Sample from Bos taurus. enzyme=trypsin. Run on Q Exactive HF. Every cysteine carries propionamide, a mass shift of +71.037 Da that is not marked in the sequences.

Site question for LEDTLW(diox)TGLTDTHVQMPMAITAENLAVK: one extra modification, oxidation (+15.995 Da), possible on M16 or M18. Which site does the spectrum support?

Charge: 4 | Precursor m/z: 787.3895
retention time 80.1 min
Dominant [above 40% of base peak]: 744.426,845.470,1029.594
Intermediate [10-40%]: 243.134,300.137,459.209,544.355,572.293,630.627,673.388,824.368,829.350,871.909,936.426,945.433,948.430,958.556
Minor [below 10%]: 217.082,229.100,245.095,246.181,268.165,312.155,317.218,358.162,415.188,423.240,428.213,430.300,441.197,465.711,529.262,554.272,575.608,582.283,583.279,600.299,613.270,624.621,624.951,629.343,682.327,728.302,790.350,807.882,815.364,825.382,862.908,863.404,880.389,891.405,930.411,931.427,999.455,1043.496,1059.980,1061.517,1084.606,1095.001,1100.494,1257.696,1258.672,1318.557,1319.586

Supporting ion data: y12 2+ at 629.343, b16 2+ at 945.433 and y12 at 1257.696. Fit: M16, not M18. Site = M16; peptide = LEDTLW(diox)TGLTDTHVQM(ox)PMAITAENLAVK.

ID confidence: 90%
Peak assignments:
  246.181 y2
  317.218 y3
  430.300 y4
  673.388 y6
  744.426 y7
  845.470 y8
  423.240 y8 2+
  958.556 y9
  1029.594 y10
  1257.696 y12
  629.343 y12 2+
  243.134 b2
  358.162 b3
  459.209 b4
  572.293 b5
  790.350 b6
  891.405 b7
  948.430 b8
  1061.517 b9
  807.882 b14 2+
  871.909 b15 2+
  945.433 b16 2+
  1095.001 b19 2+
  441.197 b4-H2O
  930.411 b8-H2O
  1043.496 b9-H2O
  862.908 b15-H2O 2+
  863.404 b15-NH3 2+
  936.426 b16-H2O 2+
  217.082 int DT
  229.100 int PM
  245.095 int M(ox)P
  300.137 int PMA
  428.213 int AENL